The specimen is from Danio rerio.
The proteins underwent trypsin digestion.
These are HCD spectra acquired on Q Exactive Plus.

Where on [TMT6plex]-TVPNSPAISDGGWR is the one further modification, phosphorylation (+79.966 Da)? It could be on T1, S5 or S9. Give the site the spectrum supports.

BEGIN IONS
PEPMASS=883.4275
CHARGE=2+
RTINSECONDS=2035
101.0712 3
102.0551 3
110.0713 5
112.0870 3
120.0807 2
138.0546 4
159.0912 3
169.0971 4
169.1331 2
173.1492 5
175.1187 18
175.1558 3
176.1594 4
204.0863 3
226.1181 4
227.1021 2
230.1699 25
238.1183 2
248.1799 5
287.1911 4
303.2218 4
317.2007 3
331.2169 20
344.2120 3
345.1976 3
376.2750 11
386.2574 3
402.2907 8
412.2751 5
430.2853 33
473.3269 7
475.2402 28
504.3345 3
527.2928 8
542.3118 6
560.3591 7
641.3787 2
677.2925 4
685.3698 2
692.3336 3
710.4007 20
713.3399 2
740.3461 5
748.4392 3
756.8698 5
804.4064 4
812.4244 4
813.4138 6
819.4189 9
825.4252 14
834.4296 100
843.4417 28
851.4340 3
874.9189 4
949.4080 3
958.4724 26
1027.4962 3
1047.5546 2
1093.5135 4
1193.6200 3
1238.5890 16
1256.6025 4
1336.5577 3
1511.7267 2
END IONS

The signal assigned to b(1) at 331.2169, b(2) at 430.2853 and y(12) at 1336.5577 is compatible with S5 and not with T1. y(6) at 677.2925 and y(9) at 958.4724: consistent with S5, not with S9. The site turns out to be S5: [TMT6plex]-TVPNS[Phospho]PAISDGGWR.

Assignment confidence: 99%
Assignments:
* 112.0870 = immonium R-NH3
* 159.0912 = immonium W
* 169.0971 = int PA
* 175.1187 = y(1)
* 230.1699 = intact tag
* 303.2218 = a(1)
* 331.2169 = b(1)
* 402.2907 = a(2)
* 412.2751 = b(2)-H2O
* 430.2853 = b(2)
* 475.2402 = y(4)
* 641.3787 = b(4)
* 677.2925 = y(6)
* 710.4007 = b(5)-H3PO4
* 834.4296 = precursor-H3PO4 2+
* 874.9189 = precursor-NH3 2+
* 958.4724 = y(9)
* 1027.4962 = y(10)-H3PO4
* 1238.5890 = y(12)-H3PO4
* 1336.5577 = y(12)